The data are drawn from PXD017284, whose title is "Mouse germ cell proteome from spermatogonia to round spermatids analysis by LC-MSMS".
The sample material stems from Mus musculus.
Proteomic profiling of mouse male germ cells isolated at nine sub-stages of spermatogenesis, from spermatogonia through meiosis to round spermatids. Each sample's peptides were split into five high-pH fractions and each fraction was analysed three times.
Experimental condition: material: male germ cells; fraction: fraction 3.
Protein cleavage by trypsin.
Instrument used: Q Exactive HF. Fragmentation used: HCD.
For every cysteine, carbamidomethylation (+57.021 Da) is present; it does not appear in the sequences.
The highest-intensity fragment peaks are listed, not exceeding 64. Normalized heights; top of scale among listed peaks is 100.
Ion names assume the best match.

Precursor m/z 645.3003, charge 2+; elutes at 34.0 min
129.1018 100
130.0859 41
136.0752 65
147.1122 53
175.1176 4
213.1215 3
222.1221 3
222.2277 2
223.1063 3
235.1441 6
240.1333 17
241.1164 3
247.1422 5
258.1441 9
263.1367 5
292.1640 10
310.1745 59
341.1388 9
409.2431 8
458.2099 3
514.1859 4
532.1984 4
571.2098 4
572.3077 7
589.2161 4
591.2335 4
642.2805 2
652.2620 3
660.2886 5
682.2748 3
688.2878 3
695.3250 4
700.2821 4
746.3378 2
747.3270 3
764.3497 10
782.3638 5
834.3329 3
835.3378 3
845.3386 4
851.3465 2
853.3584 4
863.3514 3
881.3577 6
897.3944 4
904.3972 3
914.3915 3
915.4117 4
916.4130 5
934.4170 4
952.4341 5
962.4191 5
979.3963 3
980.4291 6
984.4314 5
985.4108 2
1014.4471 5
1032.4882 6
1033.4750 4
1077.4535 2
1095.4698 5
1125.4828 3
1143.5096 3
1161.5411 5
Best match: no peptide assigned
Observed mass: 1288.586 Da